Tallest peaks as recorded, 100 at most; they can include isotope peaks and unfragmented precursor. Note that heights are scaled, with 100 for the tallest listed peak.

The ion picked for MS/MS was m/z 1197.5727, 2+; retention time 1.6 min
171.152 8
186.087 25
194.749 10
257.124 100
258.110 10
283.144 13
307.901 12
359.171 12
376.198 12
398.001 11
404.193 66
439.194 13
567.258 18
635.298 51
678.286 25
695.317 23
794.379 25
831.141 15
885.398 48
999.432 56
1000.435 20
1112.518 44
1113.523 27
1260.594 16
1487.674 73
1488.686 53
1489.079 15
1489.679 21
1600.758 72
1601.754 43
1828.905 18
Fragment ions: y6 at 635.30 | y8 at 885.40 | y9 at 999.43 | y10 at 1112.52 | y13 at 1487.67 | y14 at 1600.76 | b2 at 186.09 | b3 at 257.12 | b4 at 404.19 | b5 at 567.26 | b6 at 695.32 | b7 at 794.38 | b6-NH3 at 678.29 | a4 at 376.20 | int FYQ at 439.19 | y9 M+1 at 1000.44 | y10 M+1 at 1113.52 | y13 M+1 at 1488.69 | y13 M+2 at 1489.68 | y14 M+1 at 1601.75
Putative IDs:
  [+57.0215]-GAAFYQVINNFINSYGQDTSK [70%]
Precursor neutral mass: 2393.131 Da

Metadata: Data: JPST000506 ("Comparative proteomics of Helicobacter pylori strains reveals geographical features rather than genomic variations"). Cleavage enzyme: trypsin.